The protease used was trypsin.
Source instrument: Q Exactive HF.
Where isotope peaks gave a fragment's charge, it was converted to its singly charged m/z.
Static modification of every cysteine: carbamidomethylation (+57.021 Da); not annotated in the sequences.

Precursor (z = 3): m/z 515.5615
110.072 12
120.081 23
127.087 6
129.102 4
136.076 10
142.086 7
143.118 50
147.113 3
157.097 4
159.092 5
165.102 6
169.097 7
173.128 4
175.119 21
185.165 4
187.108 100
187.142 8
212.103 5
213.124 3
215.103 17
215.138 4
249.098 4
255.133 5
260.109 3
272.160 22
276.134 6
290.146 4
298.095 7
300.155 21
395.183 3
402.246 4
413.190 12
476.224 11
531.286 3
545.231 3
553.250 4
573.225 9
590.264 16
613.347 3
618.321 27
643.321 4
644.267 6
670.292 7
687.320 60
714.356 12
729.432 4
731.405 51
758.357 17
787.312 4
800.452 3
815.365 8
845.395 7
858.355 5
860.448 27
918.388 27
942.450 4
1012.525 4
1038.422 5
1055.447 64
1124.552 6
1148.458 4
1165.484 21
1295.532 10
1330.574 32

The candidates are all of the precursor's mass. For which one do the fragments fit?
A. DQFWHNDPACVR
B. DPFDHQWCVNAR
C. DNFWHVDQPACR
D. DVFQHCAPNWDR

D. In terms of matched b and y ions, the counts are 1 for A, 1 for B, 2 for C and 12 for D.

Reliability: 0.99
Peak annotations: 187.108 a2+; 1055.447 y8+; 687.320 y5+; 1330.574 y10+; 918.388 y7+; 120.081 immonium F; 175.119 y1+; 1165.484 y9-H2O+; 215.103 b2+; 758.357 y6+; 590.264 y4+; 110.072 immonium H; 413.190 internal FQH; 476.224 y3+; 573.225 internal FQHC; 670.292 y5-NH3+; 169.097 internal AP; 298.095 internal HC; 276.134 internal FQ; 212.103 internal PN; 1038.422 y8-NH3+; 159.092 immonium W; 858.355 b7+; 290.146 y2+; 787.312 b6+